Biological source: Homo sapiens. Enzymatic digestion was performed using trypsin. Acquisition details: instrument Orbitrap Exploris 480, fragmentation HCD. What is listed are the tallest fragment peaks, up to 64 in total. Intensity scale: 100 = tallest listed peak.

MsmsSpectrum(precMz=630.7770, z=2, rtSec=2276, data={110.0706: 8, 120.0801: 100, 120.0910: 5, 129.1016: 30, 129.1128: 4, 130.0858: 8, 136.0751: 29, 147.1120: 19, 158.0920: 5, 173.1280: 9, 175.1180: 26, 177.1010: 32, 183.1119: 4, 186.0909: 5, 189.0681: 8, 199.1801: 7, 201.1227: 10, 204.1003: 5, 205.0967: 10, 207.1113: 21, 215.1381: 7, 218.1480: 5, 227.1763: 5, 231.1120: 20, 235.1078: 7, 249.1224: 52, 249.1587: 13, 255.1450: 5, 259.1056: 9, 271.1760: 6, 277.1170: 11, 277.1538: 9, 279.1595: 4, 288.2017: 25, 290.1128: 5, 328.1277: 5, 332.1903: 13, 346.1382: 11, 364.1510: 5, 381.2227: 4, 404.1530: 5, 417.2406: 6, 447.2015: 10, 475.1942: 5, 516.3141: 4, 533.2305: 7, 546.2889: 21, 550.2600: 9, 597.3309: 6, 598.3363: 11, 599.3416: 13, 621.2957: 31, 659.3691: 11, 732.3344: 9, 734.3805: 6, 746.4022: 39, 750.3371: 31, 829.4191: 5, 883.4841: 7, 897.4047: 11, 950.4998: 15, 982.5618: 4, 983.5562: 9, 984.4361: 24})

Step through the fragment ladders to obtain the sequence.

Precursor record: m/z 630.7770 | charge 2+ | neutral mass 1259.539 Da.

Reading from the C-terminal end, the y series starts at water plus a proton (19.018):
y1 147.1120: +128.0942 = K
y2 218.1480: +71.0360 = A
y3 332.1903: +114.0423 = N
y ion 550.2600: +218.0697 = possibly A + M(+15.99), or M + S (order not shown)
y ion 621.2957: +71.0357 = A
y ion 750.3371: +129.0414 = E
y ion 897.4047: +147.0676 = F
y ion 984.4361: +87.0314 = S
Step from the last y ion to MH+: 276.11 = possibly E + F (order not shown)

With a proton (1.007) as the starting point, the b ladder from the N-terminus reads:
b2 277.1170: +276.1097 = possibly E + F (order not shown)
b3 364.1510: +87.0340 = S

Together the steps give [276.1097 Da]SFEA[218.0697 Da]NAK, with each open stretch written as its mass.

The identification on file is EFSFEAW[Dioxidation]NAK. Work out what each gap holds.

The gap of 276.1097 is EF, calculated 276.111.
The gap of 218.0697 is W[Dioxidation], calculated 218.069.
Total: 1259.546 Da calculated, 1259.539 Da from the precursor.

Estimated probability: 90%
Interpreted peaks: 120.0801 = imm F; 129.1016 = y1-H2O+; 130.0858 = y1-NH3+; 147.1120 = y1+; 201.1227 = y2-NH3+; 207.1113 = internal FS-CO; 218.1480 = y2+; 235.1078 = internal FS; 249.1224 = a2+; 259.1056 = b2-H2O+; 277.1170 = b2+; 290.1128 = internal AW[Dioxidation]; 332.1903 = y3+; 346.1382 = b3-H2O+; 364.1510 = b3+; 404.1530 = internal AW[Dioxidation]N; 475.1942 = internal AW[Dioxidation]NA; 533.2305 = y4-NH3+; 550.2600 = y4+; 621.2957 = y5+; 750.3371 = y6+; 897.4047 = y7+; 984.4361 = y8+